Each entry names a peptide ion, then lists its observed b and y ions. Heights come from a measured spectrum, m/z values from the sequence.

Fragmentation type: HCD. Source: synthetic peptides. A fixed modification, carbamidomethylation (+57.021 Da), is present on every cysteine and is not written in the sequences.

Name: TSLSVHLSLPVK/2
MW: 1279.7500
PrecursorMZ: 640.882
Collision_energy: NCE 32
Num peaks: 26
147.113 55 y1
189.087 34 b2
246.181 9 y2
302.171 3 b3
343.234 83 y3
389.203 19 b4
397.250 30 y7(2+)
446.784 10 y8(2+)
456.318 15 y4
488.271 4 b5
490.300 28 y9(2+)
518.295 3 b10(2+)
543.350 33 y5
546.842 36 y10(2+)
590.358 25 y11(2+)
625.330 25 b6
656.434 39 y6
738.414 17 b7
793.493 100 y7
825.446 18 b8
892.561 29 y8
938.531 31 b9
979.594 64 y9
1035.583 4 b10
1092.678 22 y10
1134.652 13 b11

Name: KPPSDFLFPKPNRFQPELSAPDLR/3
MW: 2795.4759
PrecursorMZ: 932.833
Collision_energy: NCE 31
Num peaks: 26
175.119 7 y1
226.155 13 b2
288.203 100 y2
410.240 1 b4
500.283 1 y4
525.267 8 b5
658.352 4 y6
672.335 2 b6
771.436 4 y7
785.419 3 b7
820.431 6 y14(2+)
836.454 3 b14(2+)
884.479 10 y15(2+)
900.479 2 y8
900.483 2 b15(2+)
933.005 29 y16(2+)
997.531 5 y9
1006.539 13 y17(2+)
1013.531 2 b17(2+)
1063.081 7 y18(2+)
1136.615 13 y19(2+)
1237.645 6 y21(2+)
1255.147 18 b22(2+)
1272.658 2 y11
1286.171 35 y22(2+)
1334.698 6 y23(2+)

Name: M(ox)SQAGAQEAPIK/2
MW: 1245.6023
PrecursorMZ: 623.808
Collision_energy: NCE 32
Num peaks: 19
147.113 19 y1
235.075 31 b2
260.197 5 y2
343.198 2 y6(2+)
357.250 78 y3
363.133 47 b3
428.287 37 y4
434.170 13 b4
557.329 19 y5
562.229 3 b6
685.388 20 y6
690.288 2 b7
756.425 14 y7
813.446 100 y8
819.330 3 b8
884.484 94 y9
890.367 4 b9
1012.542 22 y10
1099.574 21 y11

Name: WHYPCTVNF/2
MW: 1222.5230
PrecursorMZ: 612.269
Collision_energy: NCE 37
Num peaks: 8
166.086 42 y1
280.129 14 y2
324.146 81 b2
487.209 100 b3
584.262 2 b4
744.292 5 b5
845.340 8 b6
944.408 3 b7

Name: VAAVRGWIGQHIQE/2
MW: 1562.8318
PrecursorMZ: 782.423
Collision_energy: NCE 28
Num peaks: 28
171.113 4 b2
242.150 13 b3
276.119 12 y2
341.218 1 b4
389.203 6 y3
427.256 1 b8(2+)
455.767 1 b9(2+)
497.319 5 b5
519.796 4 b10(2+)
526.262 14 y4
554.341 1 b6
588.325 100 b11(2+)
644.867 35 b12(2+)
661.852 1 y11(2+)
697.370 2 y12(2+)
708.897 38 b13(2+)
711.342 11 y6
732.889 2 y13(2+)
740.420 8 b7
824.426 4 y7
853.504 17 b8
910.526 8 b9
1038.584 48 b10
1067.527 2 y9
1175.643 17 b11
1223.628 1 y10
1288.727 8 b12
1393.734 1 y12

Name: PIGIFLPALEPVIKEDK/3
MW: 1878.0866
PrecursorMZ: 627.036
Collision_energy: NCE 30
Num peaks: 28
147.113 9 y1
211.144 24 b2
262.140 10 y2
268.166 19 b3
381.250 11 b4
391.182 3 y3
414.745 53 y7(2+)
519.277 14 y4
528.318 21 b5
535.808 3 y9(2+)
571.327 3 y10(2+)
619.853 66 y11(2+)
632.361 17 y5
641.402 45 b6
676.395 16 y12(2+)
731.430 7 y6
749.929 5 y13(2+)
809.484 47 b15(2+)
809.492 47 b8
828.483 100 y7
834.982 21 y15(2+)
891.524 3 y16(2+)
922.576 10 b9
957.525 20 y8
1051.619 7 b10
1070.609 10 y9
1141.646 8 y10
1238.699 42 y11

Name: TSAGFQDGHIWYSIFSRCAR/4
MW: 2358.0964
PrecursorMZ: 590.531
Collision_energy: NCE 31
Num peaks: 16
175.119 11 y1
189.087 39 b2
498.756 6 y8(2+)
551.609 10 y13(3+)
580.287 19 y9(2+)
632.637 18 y15(3+)
673.327 53 y10(2+)
681.660 34 y16(3+)
700.667 75 y17(3+)
724.346 100 y18(3+)
729.869 36 y11(2+)
753.357 20 y19(3+)
798.399 23 y12(2+)
826.909 33 y13(2+)
884.423 40 y14(2+)
948.452 24 y15(2+)

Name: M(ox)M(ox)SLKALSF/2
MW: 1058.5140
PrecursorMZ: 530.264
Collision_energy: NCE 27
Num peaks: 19
166.086 72 y1
253.118 100 y2
295.078 30 b2
347.667 3 b6(2+)
366.202 3 y3
382.110 7 b3
404.209 9 b7(2+)
437.239 1 y4
447.725 21 b8(2+)
456.747 5 y8(2+)
495.194 11 b4
565.334 13 y5
623.289 5 b5
678.419 12 y6
694.326 21 b6
765.451 46 y7
807.410 59 b7
894.442 26 b8
912.486 8 y8